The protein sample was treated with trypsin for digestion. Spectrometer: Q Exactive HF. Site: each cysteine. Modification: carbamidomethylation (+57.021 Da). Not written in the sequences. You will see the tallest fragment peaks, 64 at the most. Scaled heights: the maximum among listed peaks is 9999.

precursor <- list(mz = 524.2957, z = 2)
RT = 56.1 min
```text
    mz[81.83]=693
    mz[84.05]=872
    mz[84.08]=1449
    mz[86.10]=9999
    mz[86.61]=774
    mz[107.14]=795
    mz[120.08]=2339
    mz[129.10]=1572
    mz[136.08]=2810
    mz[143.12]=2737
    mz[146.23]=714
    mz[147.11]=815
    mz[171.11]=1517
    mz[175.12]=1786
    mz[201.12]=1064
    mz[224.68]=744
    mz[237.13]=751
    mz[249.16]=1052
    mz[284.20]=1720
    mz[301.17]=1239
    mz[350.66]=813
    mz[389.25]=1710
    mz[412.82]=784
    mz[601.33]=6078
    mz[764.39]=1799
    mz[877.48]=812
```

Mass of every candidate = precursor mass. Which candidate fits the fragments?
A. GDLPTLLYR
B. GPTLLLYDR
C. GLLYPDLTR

The answer is C, GLLYPDLTR. The b and y ion matches total 1 for A, 1 for B and 8 for C.

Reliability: firm
Peak annotations:
86.10,Imm-L/I
601.33,y5
136.08,Imm-Y
143.12,a2
764.39,y6
175.12,y1
284.20,b3
389.25,y3
171.11,b2
301.17,y5²⁺
877.48,y7